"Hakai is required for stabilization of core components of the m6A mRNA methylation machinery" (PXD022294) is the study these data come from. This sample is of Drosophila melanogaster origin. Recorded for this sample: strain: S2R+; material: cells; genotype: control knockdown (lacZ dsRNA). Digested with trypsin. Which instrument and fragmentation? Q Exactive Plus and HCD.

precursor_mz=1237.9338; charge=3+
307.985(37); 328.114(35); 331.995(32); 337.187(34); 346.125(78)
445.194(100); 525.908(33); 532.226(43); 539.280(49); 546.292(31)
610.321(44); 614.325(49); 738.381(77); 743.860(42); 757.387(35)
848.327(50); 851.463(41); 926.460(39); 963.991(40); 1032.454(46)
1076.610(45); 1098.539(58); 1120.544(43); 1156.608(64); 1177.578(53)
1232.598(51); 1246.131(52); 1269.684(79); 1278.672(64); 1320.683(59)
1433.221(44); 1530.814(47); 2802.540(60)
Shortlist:
1. (ac)-SSEVSSDNPIYGPFFGVM(ox)GAASAIIFSALGAAYGTAK (0.90)
Matched intensity: 43%
Backbone bonds with an ion: 11 of 36
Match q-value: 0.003
Species: Drosophila melanogaster
Neutral mass: 3710.780 Da
Order not shown by the fragments: S1-E3, S6-N8, P9-Y11, G12-I24, F26-A28, G30-A31, Y33-K37
What each peak is: y5 539.280, y6 +A 610.321, y8 +GA 738.381, y9 +L 851.463, y12 +FSA 1156.608, y13 +I 1269.684, y26(2+) 1246.131, b3 +(ac)-SSE 346.125, b4 +V 445.194, b5 +S 532.226, b8 +SDN 848.327, b3-H2O 328.114